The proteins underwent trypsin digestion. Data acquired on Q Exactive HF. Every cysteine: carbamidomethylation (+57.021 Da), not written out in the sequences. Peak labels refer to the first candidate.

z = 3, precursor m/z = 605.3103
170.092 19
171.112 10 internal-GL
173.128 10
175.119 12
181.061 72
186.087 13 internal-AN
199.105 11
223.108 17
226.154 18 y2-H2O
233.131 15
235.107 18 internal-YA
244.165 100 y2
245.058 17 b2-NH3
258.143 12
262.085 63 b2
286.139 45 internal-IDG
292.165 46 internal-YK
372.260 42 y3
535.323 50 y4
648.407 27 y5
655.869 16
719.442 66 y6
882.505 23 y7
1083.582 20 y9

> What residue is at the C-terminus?
That is lysine (K).

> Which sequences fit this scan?
NM[+15.9949]IDGLANSYALYKPK
Estimated probability: 0.99
Close rivals: none in contention

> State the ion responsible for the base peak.
Peak at m/z 244.165, assigned y2: the last 2 residues (PK), charge 1+.

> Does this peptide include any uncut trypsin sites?
Count: 0.

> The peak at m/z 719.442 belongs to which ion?
The peak at m/z 719.442 belongs to y6, i.e. the last 6 residues (ALYKPK), charge 1+.

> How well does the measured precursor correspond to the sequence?
The calculated m/z equals 605.3100; accordingly, the error equals +0.6 ppm.